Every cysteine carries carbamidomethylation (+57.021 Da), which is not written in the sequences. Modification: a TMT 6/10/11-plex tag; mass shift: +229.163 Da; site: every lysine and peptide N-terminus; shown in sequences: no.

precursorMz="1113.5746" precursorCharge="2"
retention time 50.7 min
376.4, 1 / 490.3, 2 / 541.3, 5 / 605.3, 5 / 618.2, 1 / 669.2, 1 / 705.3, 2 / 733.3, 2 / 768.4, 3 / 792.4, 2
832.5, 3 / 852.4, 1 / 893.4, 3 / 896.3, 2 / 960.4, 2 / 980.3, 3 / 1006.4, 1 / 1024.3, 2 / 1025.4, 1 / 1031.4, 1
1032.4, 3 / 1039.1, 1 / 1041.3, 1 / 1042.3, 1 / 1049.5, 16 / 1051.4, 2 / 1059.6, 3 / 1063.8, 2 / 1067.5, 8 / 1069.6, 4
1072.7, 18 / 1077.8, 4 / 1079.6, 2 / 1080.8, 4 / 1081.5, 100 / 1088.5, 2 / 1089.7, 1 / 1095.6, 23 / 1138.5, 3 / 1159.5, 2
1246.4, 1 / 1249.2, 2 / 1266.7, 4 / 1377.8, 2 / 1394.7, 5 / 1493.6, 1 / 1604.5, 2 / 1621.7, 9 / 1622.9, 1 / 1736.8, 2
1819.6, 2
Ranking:
#1 IM(+15.99)DQVQQASSTSSGANK	0.99
PTMs: oxidation on M2 | Formula: C85[13C]8H158N24[15N]2O34S | Calculated monoisotopic mass: 2225.1364 Da | Precursor mass error: -0.8 ppm | Intensity explained: 25% | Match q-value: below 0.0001 | Source protein: Adenomatous polyposis coli protein (Apc, Q61315) | Protein positions: 1744-1760 | Residues the ladder does not order: I1-D3, S12-K17
Interpreted peaks: 605.3: b3, 733.3: b4, 792.4: y6, 832.5: b5, 893.4: y7, 960.4: b6, 980.3: y8, 1049.5: y9-H2O, 1067.5: y9, 1088.5: b7, 1138.5: y10, 1266.7: y11, 1394.7: y12, 1621.7: y14, 1622.9: y14 M+1

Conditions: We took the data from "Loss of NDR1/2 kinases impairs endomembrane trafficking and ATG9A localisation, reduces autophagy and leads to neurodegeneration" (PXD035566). This one is from Mus musculus. The sample: strain: C57BL/6J background; material: hippocampus; time: postnatal day 20; extract: total proteome (phospho-enrichment flow-through), high-pH reversed-phase fraction; tmt mix: 5 control and 5 Ndr1/2 double knockout hippocampi; fraction: high-pH fraction 4. Digested with trypsin. Setup: Orbitrap Eclipse, CID. Fragment masses are of low resolution, good to about 0.5 m/z.